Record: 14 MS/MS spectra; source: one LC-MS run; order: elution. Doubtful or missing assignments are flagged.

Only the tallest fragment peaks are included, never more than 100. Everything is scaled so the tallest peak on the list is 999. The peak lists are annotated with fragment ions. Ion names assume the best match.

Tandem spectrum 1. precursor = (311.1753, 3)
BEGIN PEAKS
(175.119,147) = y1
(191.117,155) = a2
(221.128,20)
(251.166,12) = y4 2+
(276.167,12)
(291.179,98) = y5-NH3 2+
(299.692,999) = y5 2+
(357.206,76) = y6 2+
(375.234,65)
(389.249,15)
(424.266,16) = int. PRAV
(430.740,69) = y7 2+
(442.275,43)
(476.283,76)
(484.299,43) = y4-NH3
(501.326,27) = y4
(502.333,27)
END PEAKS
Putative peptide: AFDPRAVR
Chance of being right: 95%
Modified residues: none | Molecular formula: C41H66N14O11 | Theoretical neutral mass: 930.5035 Da | Bonds covered: 5 of 7

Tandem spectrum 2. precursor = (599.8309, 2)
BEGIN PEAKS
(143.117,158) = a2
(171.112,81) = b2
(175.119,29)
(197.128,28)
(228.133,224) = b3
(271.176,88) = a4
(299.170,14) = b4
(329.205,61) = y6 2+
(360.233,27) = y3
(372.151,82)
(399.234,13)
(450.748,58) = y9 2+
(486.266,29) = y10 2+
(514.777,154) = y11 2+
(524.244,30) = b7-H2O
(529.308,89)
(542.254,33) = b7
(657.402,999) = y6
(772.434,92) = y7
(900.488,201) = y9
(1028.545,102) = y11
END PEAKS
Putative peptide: GLGAGADPSIGRK
Chance of being right: 99%
Modified residues: none | Molecular formula: C50H87N17O17 | Theoretical neutral mass: 1197.6466 Da | Bonds covered: 6 of 12

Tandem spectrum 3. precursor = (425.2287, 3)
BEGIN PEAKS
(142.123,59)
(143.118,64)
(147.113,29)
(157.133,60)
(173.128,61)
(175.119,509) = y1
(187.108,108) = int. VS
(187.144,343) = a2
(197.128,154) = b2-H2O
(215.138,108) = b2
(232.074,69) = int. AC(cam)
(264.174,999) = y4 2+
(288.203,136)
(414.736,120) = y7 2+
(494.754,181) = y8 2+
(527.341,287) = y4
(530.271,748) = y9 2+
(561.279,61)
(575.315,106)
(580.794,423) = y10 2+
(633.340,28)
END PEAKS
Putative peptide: LTAC(cam)VSDPVRR
Chance of being right: 95%
Modified residues: carbamidomethylation on C4 | Molecular formula: C52H92N18O17S | Theoretical neutral mass: 1272.6609 Da | Bonds covered: 6 of 10

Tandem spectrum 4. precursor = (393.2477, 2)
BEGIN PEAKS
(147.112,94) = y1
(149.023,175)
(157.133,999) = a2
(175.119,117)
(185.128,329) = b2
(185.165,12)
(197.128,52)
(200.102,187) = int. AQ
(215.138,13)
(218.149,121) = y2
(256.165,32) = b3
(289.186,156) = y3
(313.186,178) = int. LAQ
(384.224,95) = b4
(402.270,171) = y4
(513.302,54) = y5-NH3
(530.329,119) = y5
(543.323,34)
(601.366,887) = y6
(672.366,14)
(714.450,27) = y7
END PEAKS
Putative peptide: ALAQLAAK
Chance of being right: 99%
Modified residues: none | Molecular formula: C35H64N10O10 | Theoretical neutral mass: 784.4807 Da | Bonds covered: 7 of 7

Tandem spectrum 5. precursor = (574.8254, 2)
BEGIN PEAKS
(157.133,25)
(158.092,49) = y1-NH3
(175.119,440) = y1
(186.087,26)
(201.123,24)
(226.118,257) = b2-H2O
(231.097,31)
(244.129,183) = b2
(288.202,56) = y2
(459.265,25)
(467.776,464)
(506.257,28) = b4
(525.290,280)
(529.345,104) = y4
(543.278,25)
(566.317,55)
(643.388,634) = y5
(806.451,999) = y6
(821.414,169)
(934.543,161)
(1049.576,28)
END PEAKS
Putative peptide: DKVYNIQIR
Chance of being right: 95%
Modified residues: none | Molecular formula: C51H85N15O15 | Theoretical neutral mass: 1147.6350 Da | Bonds covered: 6 of 8

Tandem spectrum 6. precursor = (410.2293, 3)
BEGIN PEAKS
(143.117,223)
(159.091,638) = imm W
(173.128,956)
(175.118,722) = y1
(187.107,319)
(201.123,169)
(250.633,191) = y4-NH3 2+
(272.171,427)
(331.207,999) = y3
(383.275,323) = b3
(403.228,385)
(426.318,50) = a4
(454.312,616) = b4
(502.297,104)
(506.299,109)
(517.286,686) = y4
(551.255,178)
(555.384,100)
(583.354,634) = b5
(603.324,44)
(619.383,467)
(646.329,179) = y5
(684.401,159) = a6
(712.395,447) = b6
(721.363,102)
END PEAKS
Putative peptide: RILAEEWGVR
Chance of being right: 90%
Modified residues: none | Molecular formula: C55H89N17O15 | Theoretical neutral mass: 1227.6724 Da | Bonds covered: 6 of 9

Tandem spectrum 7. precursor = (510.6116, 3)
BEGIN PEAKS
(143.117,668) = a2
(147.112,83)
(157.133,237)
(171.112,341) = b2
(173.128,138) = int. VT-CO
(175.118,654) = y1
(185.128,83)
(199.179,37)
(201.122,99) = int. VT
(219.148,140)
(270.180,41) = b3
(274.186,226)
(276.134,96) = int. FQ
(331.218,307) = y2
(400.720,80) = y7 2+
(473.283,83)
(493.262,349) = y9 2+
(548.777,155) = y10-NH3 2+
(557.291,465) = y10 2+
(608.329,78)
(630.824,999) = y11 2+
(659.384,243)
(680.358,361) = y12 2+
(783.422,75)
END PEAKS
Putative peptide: GLVFQANPVTGDRR
Chance of being right: 98%
Modified residues: none | Molecular formula: C66H108N22O20 | Theoretical neutral mass: 1528.8110 Da | Bonds covered: 7 of 13

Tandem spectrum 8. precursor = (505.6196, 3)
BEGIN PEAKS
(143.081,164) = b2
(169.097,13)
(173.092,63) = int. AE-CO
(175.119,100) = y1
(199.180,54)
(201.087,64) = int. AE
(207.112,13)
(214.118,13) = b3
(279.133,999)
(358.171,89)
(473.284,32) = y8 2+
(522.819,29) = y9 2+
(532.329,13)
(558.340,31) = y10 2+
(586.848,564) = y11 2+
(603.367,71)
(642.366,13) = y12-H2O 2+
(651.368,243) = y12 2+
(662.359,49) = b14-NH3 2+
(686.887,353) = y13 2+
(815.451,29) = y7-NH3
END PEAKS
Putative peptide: AAAEGAVLGAYRIPR
Chance of being right: 99%
Modified residues: none | Molecular formula: C67H111N21O19 | Theoretical neutral mass: 1513.8365 Da | Bonds covered: 7 of 14

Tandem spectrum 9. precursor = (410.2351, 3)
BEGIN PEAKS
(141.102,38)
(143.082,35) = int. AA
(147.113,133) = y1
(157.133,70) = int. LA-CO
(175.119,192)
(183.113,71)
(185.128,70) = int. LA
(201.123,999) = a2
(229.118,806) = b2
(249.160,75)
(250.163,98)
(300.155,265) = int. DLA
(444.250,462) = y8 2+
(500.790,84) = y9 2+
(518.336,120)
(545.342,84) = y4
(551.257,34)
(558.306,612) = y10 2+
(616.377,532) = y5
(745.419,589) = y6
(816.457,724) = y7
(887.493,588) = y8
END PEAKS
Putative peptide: LDLAAEAERLK
Chance of being right: 50%
Also possible: LDIAAEAERLK (50%)
The sequence fits with Ile and with Leu.

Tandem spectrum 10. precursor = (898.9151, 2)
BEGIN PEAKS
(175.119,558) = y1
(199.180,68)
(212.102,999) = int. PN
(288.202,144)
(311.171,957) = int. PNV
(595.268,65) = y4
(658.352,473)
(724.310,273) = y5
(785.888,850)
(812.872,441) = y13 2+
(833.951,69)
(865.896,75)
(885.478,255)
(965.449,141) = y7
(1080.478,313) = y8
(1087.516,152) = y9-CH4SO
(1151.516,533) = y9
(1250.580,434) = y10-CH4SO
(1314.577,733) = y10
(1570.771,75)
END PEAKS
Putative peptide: ATPNVYADQIEWM(ox)SR
Chance of being right: 95%
Modified residues: oxidation on M13 | Molecular formula: C78H117N21O26S | Theoretical neutral mass: 1795.8199 Da | Bonds covered: 8 of 14

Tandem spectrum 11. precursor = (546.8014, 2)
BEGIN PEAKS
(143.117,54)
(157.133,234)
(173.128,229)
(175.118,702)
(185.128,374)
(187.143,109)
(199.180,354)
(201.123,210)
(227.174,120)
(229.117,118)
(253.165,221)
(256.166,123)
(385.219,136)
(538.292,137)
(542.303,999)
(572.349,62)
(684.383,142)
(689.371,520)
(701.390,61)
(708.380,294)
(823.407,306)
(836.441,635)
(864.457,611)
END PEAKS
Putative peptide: unknown

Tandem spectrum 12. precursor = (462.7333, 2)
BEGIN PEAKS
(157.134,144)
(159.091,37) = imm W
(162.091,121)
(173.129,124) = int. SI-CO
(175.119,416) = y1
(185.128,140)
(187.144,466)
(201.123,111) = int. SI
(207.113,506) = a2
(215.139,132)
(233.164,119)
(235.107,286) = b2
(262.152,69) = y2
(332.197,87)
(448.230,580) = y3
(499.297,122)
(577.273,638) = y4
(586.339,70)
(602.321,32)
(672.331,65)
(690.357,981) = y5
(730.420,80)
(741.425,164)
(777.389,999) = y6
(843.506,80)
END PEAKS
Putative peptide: FSIEWSR
Chance of being right: 98%
Modified residues: none | Molecular formula: C43H61N11O12 | Theoretical neutral mass: 923.4501 Da | Bonds covered: 6 of 6

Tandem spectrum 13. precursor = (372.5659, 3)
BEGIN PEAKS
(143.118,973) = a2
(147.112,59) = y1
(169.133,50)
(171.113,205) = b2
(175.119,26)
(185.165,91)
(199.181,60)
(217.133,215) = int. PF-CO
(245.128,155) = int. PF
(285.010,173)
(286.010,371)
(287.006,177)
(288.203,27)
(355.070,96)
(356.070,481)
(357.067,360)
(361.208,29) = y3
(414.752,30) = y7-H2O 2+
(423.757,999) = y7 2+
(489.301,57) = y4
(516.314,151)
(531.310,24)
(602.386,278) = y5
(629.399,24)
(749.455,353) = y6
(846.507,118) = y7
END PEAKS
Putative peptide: GIVPFLKVDK
Chance of being right: 99%
Modified residues: none | Molecular formula: C54H90N12O13 | Theoretical neutral mass: 1114.6750 Da | Bonds covered: 7 of 9

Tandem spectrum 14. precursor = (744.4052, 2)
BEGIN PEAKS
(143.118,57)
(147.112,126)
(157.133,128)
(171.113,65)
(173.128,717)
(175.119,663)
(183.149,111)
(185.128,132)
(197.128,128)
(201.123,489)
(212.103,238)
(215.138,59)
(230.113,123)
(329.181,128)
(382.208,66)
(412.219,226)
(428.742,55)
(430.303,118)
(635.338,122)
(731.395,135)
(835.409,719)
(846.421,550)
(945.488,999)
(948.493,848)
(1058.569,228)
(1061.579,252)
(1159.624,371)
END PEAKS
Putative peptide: unknown

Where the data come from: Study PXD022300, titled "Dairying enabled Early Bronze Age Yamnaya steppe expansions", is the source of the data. Conditions of this sample: organism: Homo sapiens; material: dental calculus (ancient). The digestion used trypsin. Spectra from Q Exactive HF.